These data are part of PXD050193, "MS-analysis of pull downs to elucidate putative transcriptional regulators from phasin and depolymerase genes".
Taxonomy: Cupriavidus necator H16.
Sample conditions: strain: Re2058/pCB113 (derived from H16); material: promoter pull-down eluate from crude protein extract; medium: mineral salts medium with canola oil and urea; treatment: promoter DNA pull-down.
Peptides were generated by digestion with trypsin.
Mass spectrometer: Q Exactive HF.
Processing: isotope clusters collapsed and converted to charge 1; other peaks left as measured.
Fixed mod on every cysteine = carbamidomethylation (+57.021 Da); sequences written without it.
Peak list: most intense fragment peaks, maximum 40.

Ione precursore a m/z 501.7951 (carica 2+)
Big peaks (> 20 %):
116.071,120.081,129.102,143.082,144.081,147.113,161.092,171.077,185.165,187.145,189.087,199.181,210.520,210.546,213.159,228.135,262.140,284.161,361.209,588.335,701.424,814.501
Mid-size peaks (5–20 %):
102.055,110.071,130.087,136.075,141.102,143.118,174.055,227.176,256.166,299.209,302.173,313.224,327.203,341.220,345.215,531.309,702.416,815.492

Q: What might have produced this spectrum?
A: {"STLIGGLVDK": 0.99}

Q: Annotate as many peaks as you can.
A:
m/z 129.102: y1-18
m/z 130.087: y1-17
m/z 147.113: y1
m/z 161.092: a2
m/z 171.077: b2-18
m/z 185.165: internal LV-28
m/z 189.087: b2
m/z 199.181: internal LI-28
m/z 213.159: internal LV
m/z 227.176: internal LI
m/z 228.135: internal IGG
m/z 262.140: y2
m/z 284.161: b3-18
m/z 302.173: b3
m/z 327.203: internal GGLV
m/z 341.220: internal LIGG
m/z 361.209: y3
m/z 531.309: y5
m/z 588.335: y6
m/z 701.424: y7
m/z 814.501: y8

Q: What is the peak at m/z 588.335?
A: That's y6 at m/z 588.335, in other words the last 6 residues (GGLVDK), charge 1+.

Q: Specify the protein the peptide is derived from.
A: Phenylalanine--tRNA ligase beta subunit (pheT, Q0KBY8), residues 555 to 564.